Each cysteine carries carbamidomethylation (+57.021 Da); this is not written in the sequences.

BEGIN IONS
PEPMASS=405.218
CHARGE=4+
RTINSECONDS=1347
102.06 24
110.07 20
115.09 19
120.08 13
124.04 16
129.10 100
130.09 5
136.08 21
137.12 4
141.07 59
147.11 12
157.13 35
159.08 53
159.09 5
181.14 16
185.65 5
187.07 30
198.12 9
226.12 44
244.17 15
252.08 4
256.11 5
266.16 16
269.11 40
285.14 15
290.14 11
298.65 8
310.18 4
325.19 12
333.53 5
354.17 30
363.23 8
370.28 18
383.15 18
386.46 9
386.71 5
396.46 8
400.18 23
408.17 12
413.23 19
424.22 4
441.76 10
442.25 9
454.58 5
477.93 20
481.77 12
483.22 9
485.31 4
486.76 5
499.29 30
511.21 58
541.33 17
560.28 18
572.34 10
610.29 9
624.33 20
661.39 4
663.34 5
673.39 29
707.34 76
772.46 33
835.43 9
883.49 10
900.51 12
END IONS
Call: GEALKFHKPGENYK
Posterior probability: 99%
Modified residues: none
Chemical formula: C74H112N20O21
Calculated monoisotopic mass: 1616.8311 Da
Explained intensity: 45%
Backbone bonds with an ion: 10 of 13
From protein: Glutamine--tRNA ligase (QARS1, P47897)
Residues: 226-239
Observed mass: 1616.843 Da
Residues the ladder does not order: G1-E2, A3-L4, G10-E11
Assigned peaks:
129.10,y1-H2O+
707.34,y6+
159.08,a2+
499.29,b5+
354.17,y6++
187.07,b2+
102.06,Imm-E
136.08,Imm-Y
110.07,Imm-H
624.33,y10++
477.93,y12+++
413.23,internal KFH
560.28,y9++
541.33,internal KFHK
120.08,Imm-F
147.11,y1+
835.43,y7+
610.29,y5+
130.09,y1-NH3+
486.76,y8++
310.18,y2+
424.22,y3+

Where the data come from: Sample from Homo sapiens. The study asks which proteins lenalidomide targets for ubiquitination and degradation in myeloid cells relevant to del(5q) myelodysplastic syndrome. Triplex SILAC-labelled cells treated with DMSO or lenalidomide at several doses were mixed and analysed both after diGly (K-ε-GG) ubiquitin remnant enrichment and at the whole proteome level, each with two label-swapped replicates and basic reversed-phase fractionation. Experimental condition: extract: whole proteome; method: triplex SILAC (light/medium/heavy), basic reversed-phase fractionation, Q Exactive; silac mix: light DMSO, medium lenalidomide 1 uM, heavy lenalidomide 10 uM; fraction: 23. The enzyme used for digestion was trypsin. Fragmentation was carried out by HCD.